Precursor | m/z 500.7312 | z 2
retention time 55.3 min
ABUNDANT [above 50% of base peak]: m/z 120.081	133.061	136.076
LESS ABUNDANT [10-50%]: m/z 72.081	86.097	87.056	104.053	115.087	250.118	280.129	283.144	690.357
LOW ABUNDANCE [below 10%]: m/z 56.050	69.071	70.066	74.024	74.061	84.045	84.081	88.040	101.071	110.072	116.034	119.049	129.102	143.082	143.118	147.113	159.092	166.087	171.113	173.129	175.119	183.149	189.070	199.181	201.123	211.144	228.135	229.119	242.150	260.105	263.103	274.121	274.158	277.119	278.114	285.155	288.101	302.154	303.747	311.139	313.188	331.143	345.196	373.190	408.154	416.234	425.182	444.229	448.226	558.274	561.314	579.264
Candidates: {"AAMGINYFN": "almost certain"}
Chemical formula: C45H65N11O13S | Precursor mass error: -0.6 ppm | Matched intensity: 80% | Backbone bonds with an ion: 7 of 8 | Precursor neutral mass: 999.448 Da
Fragment matches:
mz,ion
86.10,immonium L/I
87.06,immonium N
104.05,immonium M
115.09,a2
116.03,y1-NH3
120.08,immonium F
133.06,y1
136.08,immonium Y
143.08,b2
143.12,internal-GI-CO
171.11,internal-GI
189.07,internal-MG
228.14,internal-IN
250.12,internal-NY-CO
260.11,internal-AMG
263.10,y2-NH3
274.12,b3
278.11,internal-NY
280.13,y2
283.14,internal-YF-CO
285.16,internal-GIN
302.15,internal-MGI
311.14,internal-YF
331.14,b4
373.19,internal-AMGI
416.23,a5
425.18,y3-H2O
444.23,b5
558.27,b6

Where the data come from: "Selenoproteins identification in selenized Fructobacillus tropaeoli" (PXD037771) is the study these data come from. Sample origin: Fructobacillus tropaeoli. Sample details: strain: CRL 2034; material: cell-free extract; medium: MRSf; time: 24 h growth; extract: size-exclusion chromatography selenium peak fraction, trypsin digest. Protein cleavage by trypsin. Instrument: Q Exactive HF; fragmentation: HCD.